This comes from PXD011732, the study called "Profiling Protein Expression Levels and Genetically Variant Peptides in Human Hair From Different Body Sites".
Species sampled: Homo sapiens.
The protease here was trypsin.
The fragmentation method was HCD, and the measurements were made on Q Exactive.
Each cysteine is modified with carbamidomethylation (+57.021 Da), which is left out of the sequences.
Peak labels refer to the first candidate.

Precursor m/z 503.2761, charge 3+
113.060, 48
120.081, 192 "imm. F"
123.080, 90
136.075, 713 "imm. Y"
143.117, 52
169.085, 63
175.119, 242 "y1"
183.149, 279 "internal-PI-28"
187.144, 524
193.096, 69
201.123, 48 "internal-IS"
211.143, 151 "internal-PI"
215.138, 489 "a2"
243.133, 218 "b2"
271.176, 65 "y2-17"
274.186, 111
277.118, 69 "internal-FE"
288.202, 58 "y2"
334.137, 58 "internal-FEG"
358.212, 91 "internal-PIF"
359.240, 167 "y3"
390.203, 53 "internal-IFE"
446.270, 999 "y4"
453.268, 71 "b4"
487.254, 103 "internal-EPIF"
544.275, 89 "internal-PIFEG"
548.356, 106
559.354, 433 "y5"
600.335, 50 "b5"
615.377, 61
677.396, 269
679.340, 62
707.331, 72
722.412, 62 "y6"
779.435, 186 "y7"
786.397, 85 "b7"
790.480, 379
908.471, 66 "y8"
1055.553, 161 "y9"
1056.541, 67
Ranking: {"IEPIFEGYISALR": "99%"}
PTMs: none | Theoretical neutral mass: 1506.8082 Da | Error: -1.2 ppm | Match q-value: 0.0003 | Peptide ends: one end was not made by the enzyme | Order not shown by the fragments: I1-E2, P3-I4